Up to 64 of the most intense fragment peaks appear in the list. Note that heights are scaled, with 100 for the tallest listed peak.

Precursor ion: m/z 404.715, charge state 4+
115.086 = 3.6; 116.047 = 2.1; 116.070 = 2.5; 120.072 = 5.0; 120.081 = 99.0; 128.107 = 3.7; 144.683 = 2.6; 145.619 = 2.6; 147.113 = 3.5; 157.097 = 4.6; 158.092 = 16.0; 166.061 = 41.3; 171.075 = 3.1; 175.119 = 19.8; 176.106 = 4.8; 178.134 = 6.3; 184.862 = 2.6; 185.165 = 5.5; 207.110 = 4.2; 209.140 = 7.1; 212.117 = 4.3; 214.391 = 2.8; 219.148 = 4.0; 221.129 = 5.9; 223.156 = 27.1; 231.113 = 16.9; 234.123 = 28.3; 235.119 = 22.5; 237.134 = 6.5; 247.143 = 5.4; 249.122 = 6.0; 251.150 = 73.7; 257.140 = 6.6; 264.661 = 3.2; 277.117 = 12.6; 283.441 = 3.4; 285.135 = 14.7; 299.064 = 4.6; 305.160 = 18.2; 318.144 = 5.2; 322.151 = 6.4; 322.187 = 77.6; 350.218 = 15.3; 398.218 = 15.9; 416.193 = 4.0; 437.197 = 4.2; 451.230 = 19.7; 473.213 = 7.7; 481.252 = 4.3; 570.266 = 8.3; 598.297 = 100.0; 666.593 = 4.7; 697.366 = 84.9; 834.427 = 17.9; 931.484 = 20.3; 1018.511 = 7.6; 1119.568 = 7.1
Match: VLHFTSPHVFEFR
Estimated confidence: 0.99
Runners-up: none in contention
Mods: none
Theoretical neutral mass: 1614.8307 Da
Bond coverage: 10 of 12
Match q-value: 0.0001
Order not fixed by the main ion series: V1-H3
Fragment assignments: {"y1": 175.12, "y2": 322.19, "y3": 451.23, "y4": 598.30, "y5": 697.37, "y6": 834.43, "y7": 931.48, "y8": 1018.51, "y9": 1119.57, "b3": 350.22, "b12³⁺": 481.25, "y1-NH3": 158.09, "y2-NH3": 305.16, "a2": 185.17, "int(HV-CO)": 209.14, "int(VF-CO)": 219.15, "int(FT-CO)": 221.13, "int(LH-CO)": 223.16, "int(FT-H2O)": 231.11, "int(PH)": 235.12, "int(HV)": 237.13, "int(VF)": 247.14, "int(FT)": 249.12, "int(LH)": 251.15, "int(HF-CO)": 257.14, "int(FE)": 277.12, "int(HF)": 285.14, "int(SPH)": 322.15, "int(LHF)": 398.22, "int(HFTS)": 473.21, "immonium F": 120.08}

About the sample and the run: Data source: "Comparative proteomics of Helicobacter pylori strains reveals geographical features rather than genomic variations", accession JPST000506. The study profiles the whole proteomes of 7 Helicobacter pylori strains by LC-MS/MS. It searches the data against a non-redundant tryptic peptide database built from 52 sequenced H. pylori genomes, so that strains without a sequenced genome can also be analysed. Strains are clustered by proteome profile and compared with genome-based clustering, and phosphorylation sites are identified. Sample conditions: organism: Helicobacter pylori. The proteins were cleaved with trypsin.